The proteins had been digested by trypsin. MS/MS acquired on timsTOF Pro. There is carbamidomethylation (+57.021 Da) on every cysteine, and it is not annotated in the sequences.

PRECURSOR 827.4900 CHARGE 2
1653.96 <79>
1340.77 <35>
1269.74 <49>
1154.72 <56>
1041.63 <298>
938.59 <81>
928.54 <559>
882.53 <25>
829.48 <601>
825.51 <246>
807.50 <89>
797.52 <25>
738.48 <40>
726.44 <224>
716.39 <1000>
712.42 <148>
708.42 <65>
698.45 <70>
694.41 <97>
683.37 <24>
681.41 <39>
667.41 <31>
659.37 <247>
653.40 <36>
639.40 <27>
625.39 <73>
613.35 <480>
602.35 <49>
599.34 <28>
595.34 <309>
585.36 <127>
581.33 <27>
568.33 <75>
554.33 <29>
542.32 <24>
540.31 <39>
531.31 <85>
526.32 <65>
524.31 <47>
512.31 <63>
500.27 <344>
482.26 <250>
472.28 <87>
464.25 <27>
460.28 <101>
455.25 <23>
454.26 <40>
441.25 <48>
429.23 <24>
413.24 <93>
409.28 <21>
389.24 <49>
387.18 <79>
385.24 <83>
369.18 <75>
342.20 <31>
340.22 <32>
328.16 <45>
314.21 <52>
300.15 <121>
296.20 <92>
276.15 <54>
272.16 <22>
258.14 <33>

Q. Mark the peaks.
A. y2+ +EK 276.15 | y3+ +I 389.24 | y4+ +A 460.28 | y5+ +A 531.31 | y6+ +A 602.35 | y7+ +G 659.37 | y8+ +G 716.39 | y9+ +L 829.48 | y10+ +V 928.54 | y11+ +I 1041.63 | y12+ +L 1154.72 | y13+ +D 1269.74 | y14+ +A 1340.77 | b3+ +ISL 314.21 | b4+ +A 385.24 | b5+ +D 500.27 | b6+ +L 613.35 | b7+ +I 726.44 | b8+ +V 825.51 | b9+ +L 938.59 | y2-H2O+ 258.14 | y11-H2O++ 512.31 | b3-H2O+ 296.20 | b5-H2O+ 482.26 | b6-H2O+ 595.34 | b7-H2O+ 708.42 | b8-H2O+ 807.50 | a5+ 472.28 | a6+ 585.36 | a7+ 698.45 | int(SLA) 272.16 | int(LAD) 300.15 | int(DLI) 342.20 | int(SLAD) 387.18 | int(LADL) 413.24

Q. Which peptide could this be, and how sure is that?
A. ISLADLIVLGGAAAIEK
Assignment confidence: almost certain
Competing matches: -